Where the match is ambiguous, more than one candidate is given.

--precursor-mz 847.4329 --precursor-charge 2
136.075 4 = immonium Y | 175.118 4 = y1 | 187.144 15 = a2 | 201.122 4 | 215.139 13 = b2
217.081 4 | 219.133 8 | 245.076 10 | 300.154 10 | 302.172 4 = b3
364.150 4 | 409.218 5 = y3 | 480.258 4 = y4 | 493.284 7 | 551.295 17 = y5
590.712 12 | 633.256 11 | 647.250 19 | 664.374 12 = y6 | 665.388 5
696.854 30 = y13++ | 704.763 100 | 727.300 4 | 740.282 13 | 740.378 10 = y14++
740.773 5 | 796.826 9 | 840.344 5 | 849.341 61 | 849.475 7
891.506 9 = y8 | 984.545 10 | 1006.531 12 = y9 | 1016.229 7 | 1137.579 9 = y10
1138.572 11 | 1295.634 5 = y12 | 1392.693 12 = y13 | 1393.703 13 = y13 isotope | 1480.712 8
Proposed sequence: TLSPSAMDNLIAAAYR 0.99
Modified residues: none | Calculated monoisotopic mass: 1692.8505 Da | Precursor error: +0.4 ppm | Cleavages seen: 11 of 15 | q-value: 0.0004 | Protein: Photosystem I-associated linker protein CpcL (cpcL, P74625) | Residues: 36-51 | Protein's organism: Synechocystis sp. | Precursor neutral mass: 1692.851 Da | Termini: one end was not made by the enzyme | Order taken from the database: T1-L2, S5-A6, N9-L10, A14-Y15

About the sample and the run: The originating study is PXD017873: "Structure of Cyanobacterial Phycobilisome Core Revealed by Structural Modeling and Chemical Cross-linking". Sampled organism(s): Synechocystis sp. PCC 6803 substr. GT-S. The sample: treatment: BS3 chemical cross-linking. Proteins were subjected to digestion with trypsin. Data acquired on Q Exactive HF.